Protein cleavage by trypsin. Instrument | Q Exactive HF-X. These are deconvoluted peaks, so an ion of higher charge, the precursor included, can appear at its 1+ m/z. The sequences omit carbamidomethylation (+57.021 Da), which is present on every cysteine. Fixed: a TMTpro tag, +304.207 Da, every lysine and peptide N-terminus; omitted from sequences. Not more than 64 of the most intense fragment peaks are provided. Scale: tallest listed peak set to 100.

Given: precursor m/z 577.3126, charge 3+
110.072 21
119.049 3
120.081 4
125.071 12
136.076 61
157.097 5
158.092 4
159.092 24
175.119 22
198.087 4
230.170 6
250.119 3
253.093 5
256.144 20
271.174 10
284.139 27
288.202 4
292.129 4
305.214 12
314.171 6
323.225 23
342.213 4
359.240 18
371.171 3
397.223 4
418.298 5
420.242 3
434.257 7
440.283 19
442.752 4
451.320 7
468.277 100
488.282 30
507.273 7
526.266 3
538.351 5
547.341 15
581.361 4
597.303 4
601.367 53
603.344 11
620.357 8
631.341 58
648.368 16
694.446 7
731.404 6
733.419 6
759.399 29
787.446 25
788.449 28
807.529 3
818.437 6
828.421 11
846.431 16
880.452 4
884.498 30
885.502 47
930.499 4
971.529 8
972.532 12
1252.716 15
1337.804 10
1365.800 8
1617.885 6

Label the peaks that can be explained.
136.076 = imm Y, 158.092 = y1-17, 159.092 = imm W, 175.119 = y1, 256.144 = int(PW-28), 271.174 = y2-17, 284.139 = int(PW), 288.202 = y2, 292.129 = int(YQ), 305.214 = whole tag, 314.171 = int(IEA), 342.213 = y3-17, 359.240 = y3, 371.171 = int(SPW), 397.223 = int(PWI), 440.283 = a1, 442.752 = y7^2, 468.277 = b1, 488.282 = y4, 526.266 = int(PWIE), 597.303 = int(PWIEA), 601.367 = y5, 603.344 = a2, 631.341 = b2, 731.404 = a3, 759.399 = b3, 787.446 = y6, 818.437 = a4, 828.421 = b4-18, 846.431 = b4, 884.498 = y7, 971.529 = y8

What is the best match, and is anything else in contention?
YYQSPWIEAIR, secure, 99%

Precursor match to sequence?
The m/z calculates to 577.3126, so the error is 0.0 ppm.

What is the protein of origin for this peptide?
Myozenin-2 (MYOZ2, A0A9F2R268), residues 147 to 157.

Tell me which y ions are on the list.
y1, y2, y3, y4, y5, y6, y7 and y8.

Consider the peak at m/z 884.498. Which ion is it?
Ion: y7. m/z: 884.498. Corresponds to the last 7 residues (PWIEAIR), charge 1+.